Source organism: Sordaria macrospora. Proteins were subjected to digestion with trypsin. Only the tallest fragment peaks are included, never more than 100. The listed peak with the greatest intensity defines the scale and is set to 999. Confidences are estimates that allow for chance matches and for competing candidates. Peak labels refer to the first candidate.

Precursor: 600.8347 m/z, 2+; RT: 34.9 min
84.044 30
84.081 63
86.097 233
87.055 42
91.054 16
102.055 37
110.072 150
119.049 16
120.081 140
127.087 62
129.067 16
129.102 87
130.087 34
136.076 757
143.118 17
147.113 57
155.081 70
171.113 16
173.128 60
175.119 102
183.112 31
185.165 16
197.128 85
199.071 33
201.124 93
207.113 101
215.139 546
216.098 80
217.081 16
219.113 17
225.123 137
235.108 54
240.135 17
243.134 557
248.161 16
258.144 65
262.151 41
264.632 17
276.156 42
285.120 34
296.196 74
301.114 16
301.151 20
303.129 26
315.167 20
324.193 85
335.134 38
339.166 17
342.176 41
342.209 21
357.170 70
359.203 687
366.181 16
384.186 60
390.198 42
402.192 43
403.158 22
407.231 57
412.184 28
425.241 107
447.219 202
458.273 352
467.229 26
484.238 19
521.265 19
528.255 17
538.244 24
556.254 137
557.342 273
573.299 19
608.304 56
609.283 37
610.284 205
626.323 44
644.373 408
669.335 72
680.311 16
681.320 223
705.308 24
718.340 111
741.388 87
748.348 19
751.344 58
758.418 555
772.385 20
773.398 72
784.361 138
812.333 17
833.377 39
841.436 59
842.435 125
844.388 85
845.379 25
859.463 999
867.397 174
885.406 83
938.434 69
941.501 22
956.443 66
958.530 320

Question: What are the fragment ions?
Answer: {"y8": 859.463, "y3": 359.203, "b2": 243.134, "y7": 758.418, "a2": 215.139, "y6": 644.373, "y4": 458.273, "y9": 958.530, "y5": 557.342, "imm. L/I": 86.097, "b2-H2O": 225.123, "y8-NH3": 842.435, "b4-H2O": 425.241, "y1": 175.119, "VT internal": 201.124, "y7-NH3": 741.388, "b3-H2O": 324.193, "VP internal": 197.128, "TN internal": 216.098, "VVP internal": 296.196, "VT-CO internal": 173.128, "imm. N": 87.055, "y2": 262.151, "y3-NH3": 342.176, "a1": 102.055, "TNS-H2O internal": 285.120, "VT-H2O internal": 183.112, "imm. E-H2O": 84.044, "TNS internal": 303.129, "y9-NH3": 941.501, "NSV internal": 301.151, "VTN internal": 315.167}

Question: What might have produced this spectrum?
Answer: ELVTNSVVPSR
Estimated probability: 99%

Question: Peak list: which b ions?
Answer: b2.